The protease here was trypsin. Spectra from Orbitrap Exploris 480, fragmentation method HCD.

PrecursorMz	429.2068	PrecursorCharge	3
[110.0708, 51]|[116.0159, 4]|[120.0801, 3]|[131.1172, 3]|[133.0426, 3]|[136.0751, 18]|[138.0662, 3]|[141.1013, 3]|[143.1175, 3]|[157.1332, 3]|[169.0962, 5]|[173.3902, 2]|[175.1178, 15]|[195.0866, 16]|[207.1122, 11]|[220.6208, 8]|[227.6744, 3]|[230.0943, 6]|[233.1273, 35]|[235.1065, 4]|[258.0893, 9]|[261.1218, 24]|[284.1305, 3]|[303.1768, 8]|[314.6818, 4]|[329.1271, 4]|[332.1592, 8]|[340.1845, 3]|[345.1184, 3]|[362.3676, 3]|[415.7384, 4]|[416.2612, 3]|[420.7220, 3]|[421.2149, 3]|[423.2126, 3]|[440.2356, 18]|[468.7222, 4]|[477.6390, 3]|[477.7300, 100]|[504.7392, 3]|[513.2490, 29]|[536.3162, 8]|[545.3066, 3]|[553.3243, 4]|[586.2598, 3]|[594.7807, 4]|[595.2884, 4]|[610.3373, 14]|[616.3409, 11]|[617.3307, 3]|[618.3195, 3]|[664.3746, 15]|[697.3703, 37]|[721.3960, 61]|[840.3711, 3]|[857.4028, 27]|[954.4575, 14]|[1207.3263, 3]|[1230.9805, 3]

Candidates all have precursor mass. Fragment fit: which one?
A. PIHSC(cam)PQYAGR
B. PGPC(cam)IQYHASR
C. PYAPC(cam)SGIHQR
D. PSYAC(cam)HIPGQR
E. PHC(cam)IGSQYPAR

It is C, PYAPC(cam)SGIHQR.

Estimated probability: 99%
Assignments: 110.0708 -> immonium H; 133.0426 -> immonium C(cam); 136.0751 -> immonium Y; 141.1013 -> internal AP-CO; 169.0962 -> internal AP; 175.1178 -> y1; 207.1122 -> internal YA-CO; 220.6208 -> y3^2; 230.0943 -> internal PC(cam)-CO; 233.1273 -> a2; 235.1065 -> internal YA; 258.0893 -> internal PC(cam); 261.1218 -> b2; 303.1768 -> y2; 329.1271 -> internal APC(cam); 332.1592 -> b3; 340.1845 -> y6-H2O^2; 345.1184 -> internal PC(cam)S; 440.2356 -> y3; 468.7222 -> y8-H2O^2; 477.7300 -> y8^2; 504.7392 -> y9-NH3^2; 513.2490 -> y9^2; 553.3243 -> y4; 594.7807 -> y10^2; 610.3373 -> y5; 697.3703 -> y6; 840.3711 -> y7-NH3; 857.4028 -> y7; 954.4575 -> y8